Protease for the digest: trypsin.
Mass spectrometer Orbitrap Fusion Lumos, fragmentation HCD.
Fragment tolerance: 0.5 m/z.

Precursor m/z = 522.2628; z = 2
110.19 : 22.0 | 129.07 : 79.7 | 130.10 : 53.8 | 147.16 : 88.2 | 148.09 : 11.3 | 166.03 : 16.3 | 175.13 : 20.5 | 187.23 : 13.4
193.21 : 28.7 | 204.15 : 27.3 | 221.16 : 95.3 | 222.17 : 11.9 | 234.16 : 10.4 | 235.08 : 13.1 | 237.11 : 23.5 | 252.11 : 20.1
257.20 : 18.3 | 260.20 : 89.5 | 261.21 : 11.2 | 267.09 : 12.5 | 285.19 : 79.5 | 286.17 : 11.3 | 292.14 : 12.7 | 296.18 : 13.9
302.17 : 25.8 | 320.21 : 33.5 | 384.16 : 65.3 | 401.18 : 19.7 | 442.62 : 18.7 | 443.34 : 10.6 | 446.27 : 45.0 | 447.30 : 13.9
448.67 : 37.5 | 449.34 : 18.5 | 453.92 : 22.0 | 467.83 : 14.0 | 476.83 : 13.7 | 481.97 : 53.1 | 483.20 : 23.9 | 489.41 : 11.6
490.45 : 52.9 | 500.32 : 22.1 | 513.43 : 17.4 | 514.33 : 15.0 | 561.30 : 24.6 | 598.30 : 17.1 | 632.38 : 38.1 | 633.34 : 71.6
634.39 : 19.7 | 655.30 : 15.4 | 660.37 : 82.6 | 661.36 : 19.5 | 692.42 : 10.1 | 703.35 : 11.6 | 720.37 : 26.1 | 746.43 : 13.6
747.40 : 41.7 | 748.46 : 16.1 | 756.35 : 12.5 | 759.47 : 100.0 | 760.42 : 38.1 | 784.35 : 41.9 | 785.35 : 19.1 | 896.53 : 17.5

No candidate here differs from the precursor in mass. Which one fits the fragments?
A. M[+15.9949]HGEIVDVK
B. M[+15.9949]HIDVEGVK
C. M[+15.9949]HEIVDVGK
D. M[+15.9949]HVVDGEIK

D - M[+15.9949]HVVDGEIK. Match counts for b and y ions: 7 for A, 8 for B, 7 for C and 15 for D.

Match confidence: 99%
Assigned peaks: 110.19 = Imm-H, 129.07 = y1-H2O, 147.16 = y1, 257.20 = a2, 260.20 = y2, 267.09 = b2-H2O, 285.19 = b2, 384.16 = b3, 446.27 = y4, 447.30 = y4 isotope, 448.67 = y8(2+), 513.43 = precursor-H2O(2+), 561.30 = y5, 598.30 = b5, 655.30 = b6, 660.37 = y6, 661.36 = y6 isotope, 756.35 = a7, 759.47 = y7, 760.42 = y7 isotope, 784.35 = b7, 785.35 = b7 isotope, 896.53 = y8